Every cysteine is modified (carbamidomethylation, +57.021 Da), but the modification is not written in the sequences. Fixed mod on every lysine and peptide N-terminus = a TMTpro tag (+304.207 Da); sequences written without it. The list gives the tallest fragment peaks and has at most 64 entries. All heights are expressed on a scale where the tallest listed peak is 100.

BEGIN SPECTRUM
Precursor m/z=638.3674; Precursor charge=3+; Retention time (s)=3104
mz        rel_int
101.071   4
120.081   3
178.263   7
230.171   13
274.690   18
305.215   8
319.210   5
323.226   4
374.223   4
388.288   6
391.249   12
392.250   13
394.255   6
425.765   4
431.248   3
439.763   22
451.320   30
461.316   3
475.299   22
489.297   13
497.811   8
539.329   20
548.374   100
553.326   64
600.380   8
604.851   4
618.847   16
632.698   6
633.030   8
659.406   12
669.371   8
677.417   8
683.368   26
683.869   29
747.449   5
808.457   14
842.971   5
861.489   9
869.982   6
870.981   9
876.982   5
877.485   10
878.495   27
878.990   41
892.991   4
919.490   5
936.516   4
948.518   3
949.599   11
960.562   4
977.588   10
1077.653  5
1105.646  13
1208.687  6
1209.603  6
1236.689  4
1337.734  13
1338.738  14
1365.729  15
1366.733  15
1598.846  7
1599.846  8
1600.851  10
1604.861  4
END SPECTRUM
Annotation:
451.32 y(1) +K
548.37 y(2) +P
274.69 y(2)²⁺
677.42 y(3) +E
808.46 y(4) +M
936.52 y(5) +Q
461.32 b(1) +R
439.76 b(5)²⁺
977.59 b(6) +V
489.30 b(6)²⁺
1105.65 b(7) +Q
553.33 b(7)²⁺
1236.69 b(8) +M
618.85 b(8)²⁺
1365.73 b(9) +E
683.37 b(9)²⁺
659.41 y(3)-H2O
919.49 y(5)-NH3
600.38 b(3)-NH3
747.45 b(4)-NH3
861.49 b(5)-NH3
431.25 b(5)-NH3²⁺
960.56 b(6)-NH3
1077.65 a(7)
1208.69 a(8)
1337.73 a(9)
632.70 precursor-NH3³⁺
101.07 Q immonium
120.08 F immonium
305.22 tag ion
633.03 precursor-NH3³⁺ M+1
683.87 b(9)²⁺ M+1
1338.74 a(9) M+1
1366.73 b(9) M+1
Putative peptide: RGVFNVQMEPK
Match probability: 99%
Calculated monoisotopic mass: 1912.0850 Da
Intensity explained: 64%
Protein match: Eukaryotic translation initiation factor 2 subunit 1 (Eif2s1, Q6ZWX6)
Protein positions: 266-276
Measured neutral mass: 1912.080 Da
Residues whose order the peaks leave open: G2-N5

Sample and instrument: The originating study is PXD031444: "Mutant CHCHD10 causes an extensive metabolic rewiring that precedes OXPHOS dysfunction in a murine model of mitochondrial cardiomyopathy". Sample species: Mus musculus. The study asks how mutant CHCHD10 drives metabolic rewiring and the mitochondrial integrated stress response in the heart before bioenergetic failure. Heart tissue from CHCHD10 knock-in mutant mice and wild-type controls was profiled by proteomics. Conditions of this sample: material: heart. Digestion was done with trypsin. Mass spectrometer Orbitrap Fusion Lumos, fragmentation HCD.